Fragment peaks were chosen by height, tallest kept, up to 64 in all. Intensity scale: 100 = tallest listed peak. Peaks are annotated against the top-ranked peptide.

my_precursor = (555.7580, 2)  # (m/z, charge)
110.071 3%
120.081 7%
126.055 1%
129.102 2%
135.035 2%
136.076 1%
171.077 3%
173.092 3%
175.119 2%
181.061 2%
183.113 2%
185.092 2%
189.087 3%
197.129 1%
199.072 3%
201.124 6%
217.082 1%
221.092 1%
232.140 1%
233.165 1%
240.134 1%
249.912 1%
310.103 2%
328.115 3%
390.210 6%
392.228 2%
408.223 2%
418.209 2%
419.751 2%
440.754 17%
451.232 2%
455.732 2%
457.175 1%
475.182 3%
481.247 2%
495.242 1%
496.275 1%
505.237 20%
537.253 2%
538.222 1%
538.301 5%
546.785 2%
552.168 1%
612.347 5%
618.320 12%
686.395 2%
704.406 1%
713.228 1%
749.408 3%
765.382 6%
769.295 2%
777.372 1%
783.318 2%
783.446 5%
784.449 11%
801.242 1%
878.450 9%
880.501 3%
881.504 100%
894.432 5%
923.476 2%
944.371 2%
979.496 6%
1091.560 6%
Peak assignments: y1 = 175.119, y3 = 390.210, y4 = 505.237, y5 = 618.320, y6 = 765.382, y7 = 894.432, b2 = 217.082, b2-H2O = 199.072, b3-H2O = 328.115, b4-H2O = 475.182, a2 = 189.087, immonium F = 120.081
Putative peptide: ESEFIDSQR - confident, 99%
Chemical formula: C46H71N13O19 | Theoretical neutral mass: 1109.4989 Da | Precursor error: +2.3 ppm | Backbone bonds with an ion: 6 of 8 | Protein match: Pre-mRNA-processing-splicing factor 8 (PRPF8, Q6P2Q9) | Location: 1376-1384 | Species: Homo sapiens | Precursor neutral mass: 1109.501 Da | Order taken from the database: E1-S2, S7-Q8

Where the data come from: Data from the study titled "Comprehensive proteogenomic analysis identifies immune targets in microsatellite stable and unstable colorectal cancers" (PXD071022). Biological source: Homo sapiens. Recorded for this sample: material: primary tumor tissue (colon); clinical group: colorectal adenocarcinoma; extract: HLA class I peptides (W6/32 immunoprecipitation). Enzyme field: none; sample not digested. Spectra from Orbitrap Ascend.